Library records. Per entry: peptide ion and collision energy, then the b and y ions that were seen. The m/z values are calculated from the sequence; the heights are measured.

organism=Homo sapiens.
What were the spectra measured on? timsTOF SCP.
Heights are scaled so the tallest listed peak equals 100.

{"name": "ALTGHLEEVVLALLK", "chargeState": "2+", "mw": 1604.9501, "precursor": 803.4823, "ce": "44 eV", "peaks": [[260.197,27,"y2"],[286.176,6,"b3"],[343.198,6,"b4"],[373.281,74,"y3"],[444.318,66,"y4"],[480.257,100,"b5"],[557.402,42,"y5"],[593.341,50,"b6"],[656.471,26,"y6"],[722.383,72,"b7"],[755.539,30,"y7"],[851.426,61,"b8"],[884.582,13,"y8"],[950.494,67,"b9"],[1013.624,42,"y9"],[1049.563,57,"b10"],[1126.708,29,"y10"],[1162.647,27,"b11"],[1233.684,36,"b12"],[1263.767,17,"y11"],[1320.789,21,"y12"],[1346.768,3,"b13"],[1421.836,7,"y13"]]}

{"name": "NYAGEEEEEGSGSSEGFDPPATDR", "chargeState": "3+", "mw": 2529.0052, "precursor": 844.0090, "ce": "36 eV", "peaks": [[386.185,61,"y7^2"],[462.231,87,"y4"],[559.283,100,"y5"],[656.336,51,"y6"],[771.363,32,"y7"],[1195.439,50,"b11"]]}

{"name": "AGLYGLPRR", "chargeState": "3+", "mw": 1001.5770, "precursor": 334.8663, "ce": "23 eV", "peaks": [[381.224,100,"y6^2"],[428.273,47,"y3"],[437.767,68,"y7^2"],[466.277,77,"y8^2"],[598.378,71,"y5"],[761.442,15,"y6"]]}

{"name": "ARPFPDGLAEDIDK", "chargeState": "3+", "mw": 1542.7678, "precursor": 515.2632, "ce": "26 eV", "peaks": [[262.140,75,"y2"],[345.669,83,"y6^2"],[375.224,45,"y3"],[402.211,69,"y7^2"],[472.267,73,"b4"],[490.251,54,"y4"],[536.761,68,"y10^2"],[619.293,40,"y5"],[684.346,30,"b6"],[690.330,73,"y6"],[741.368,100,"b7"],[854.452,38,"b8"],[860.436,28,"y8"],[925.489,13,"b9"],[975.463,51,"y9"],[1072.516,58,"y10"]]}

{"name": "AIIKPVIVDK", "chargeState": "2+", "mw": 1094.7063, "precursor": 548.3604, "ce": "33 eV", "peaks": [[262.140,45,"y2"],[298.213,66,"b3"],[361.208,60,"y3"],[426.307,63,"b4"],[474.292,77,"y4"],[573.361,48,"y5"],[622.429,36,"b6"],[670.413,100,"y6"],[735.513,68,"b7"],[798.508,38,"y7"],[834.581,43,"b8"],[911.592,36,"y8"],[949.608,56,"b9"]]}

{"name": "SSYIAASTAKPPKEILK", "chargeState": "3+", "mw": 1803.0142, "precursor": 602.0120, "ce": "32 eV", "peaks": [[338.135,81,"b3"],[641.890,100,"y12^2"],[677.409,78,"y13^2"],[733.951,72,"y14^2"],[815.482,99,"y15^2"],[824.524,80,"y7"],[952.619,48,"y8"],[1023.656,36,"y9"]]}

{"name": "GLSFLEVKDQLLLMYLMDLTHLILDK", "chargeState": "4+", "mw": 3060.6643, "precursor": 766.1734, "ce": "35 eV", "peaks": [[258.145,60,"b3"],[559.298,58,"b10^2"],[599.829,100,"y10^2"],[737.902,64,"y12^2"],[738.451,52,"y6"],[803.423,60,"y13^2"],[952.583,38,"y8"],[973.049,52,"y16^2"],[1117.589,67,"b10"],[1311.734,29,"y11"]]}

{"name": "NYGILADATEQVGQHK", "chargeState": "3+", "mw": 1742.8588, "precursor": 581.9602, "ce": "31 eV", "peaks": [[278.114,62,"b2"],[284.172,59,"y2"],[335.135,30,"b3"],[412.230,20,"y3"],[463.738,49,"y8^2"],[469.252,53,"y4"],[499.257,56,"y9^2"],[556.770,51,"y10^2"],[568.320,98,"y5"],[592.289,100,"y11^2"],[648.831,91,"y12^2"],[696.379,30,"y6"],[705.373,84,"y13^2"],[733.884,70,"y14^2"],[747.367,43,"b7"],[818.404,59,"b8"],[825.421,50,"y7"],[919.452,46,"b9"],[926.469,15,"y8"],[997.506,13,"y9"],[1112.533,41,"y10"],[1183.570,31,"y11"],[1296.654,20,"y12"]]}